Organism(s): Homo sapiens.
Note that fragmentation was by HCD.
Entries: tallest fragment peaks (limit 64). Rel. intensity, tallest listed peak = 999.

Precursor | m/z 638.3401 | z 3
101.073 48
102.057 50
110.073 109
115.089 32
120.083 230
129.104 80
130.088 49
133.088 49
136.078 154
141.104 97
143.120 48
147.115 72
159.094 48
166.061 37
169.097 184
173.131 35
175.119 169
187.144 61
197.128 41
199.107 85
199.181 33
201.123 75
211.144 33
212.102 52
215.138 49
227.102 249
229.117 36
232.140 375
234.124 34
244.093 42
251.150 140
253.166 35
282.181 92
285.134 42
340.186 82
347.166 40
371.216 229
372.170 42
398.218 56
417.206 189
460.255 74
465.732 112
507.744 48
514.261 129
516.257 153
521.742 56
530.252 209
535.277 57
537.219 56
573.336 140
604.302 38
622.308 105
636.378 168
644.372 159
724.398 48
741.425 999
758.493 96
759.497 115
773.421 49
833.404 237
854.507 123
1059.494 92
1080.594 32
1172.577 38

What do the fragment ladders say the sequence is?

Precursor neutral mass is 1911.998 Da (m/z 638.3401, charge state 3+).

From the C-terminus, the y series, with water plus one proton (19.018) as its origin:
y1 175.119: +156.101 = R
y2 232.140: +57.021 = G
y3 347.166: +115.026 = D
y4 460.255: +113.089 = L/I
y5 573.336: +113.081 = L/I
y6 644.372: +71.036 = A
y7 741.425: +97.053 = P
y8 854.507: +113.082 = L/I
y10 1080.594: +226.087 = possibly E + P (order not shown)
Step from the final y ion to the whole peptide (MH+): 832.41 = a gap of unknown composition

The b series goes from the N-terminus, and its starting value is a proton (1.007):
b2 251.150: +250.143 = possibly H + L/I (order not shown)
b3 398.218: +147.068 = F
b4 535.277: +137.059 = H
b5 622.308: +87.031 = S
b7 833.404: +211.096 = possibly N + P (order not shown)
b9 1059.494: +226.090 = possibly E + P (order not shown)
b10 1172.577: +113.083 = L/I

Combined: (250.143 Da)FHS(211.096 Da)(226.090 Da)LPALLDGR. These steps give only the mass of each gap. I and L are not distinguished.

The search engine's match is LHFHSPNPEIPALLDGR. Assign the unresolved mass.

- LH: calculated 250.143, observed 250.143
- PN: calculated 211.096, observed 211.096
- PE: calculated 226.095, observed 226.090
Peptide mass: 1911.996 Da (calculated).

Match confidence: 99%
Marked peaks:
- imm H, 110.073
- imm F, 120.083
- internal PA, 169.097
- y1, 175.119
- internal PE-CO, 199.107
- internal LD-CO, 201.123
- internal IP, 211.144
- internal PN, 212.102
- internal PE, 227.102
- internal LD, 229.117
- y2, 232.140
- b2, 251.150
- internal IPA, 282.181
- internal HF, 285.134
- internal PEI, 340.186
- y3, 347.166
- y7++, 371.216
- b3, 398.218
- b7++, 417.206
- y4, 460.255
- b8++, 465.732
- b9-NH3++, 521.742
- b9++, 530.252
- b4, 535.277
- y5, 573.336
- b5-H2O, 604.302
- b5, 622.308
- y6, 644.372
- y7-NH3, 724.398
- y7, 741.425
- b7, 833.404
- y8, 854.507
- b9, 1059.494
- y10, 1080.594
- b10, 1172.577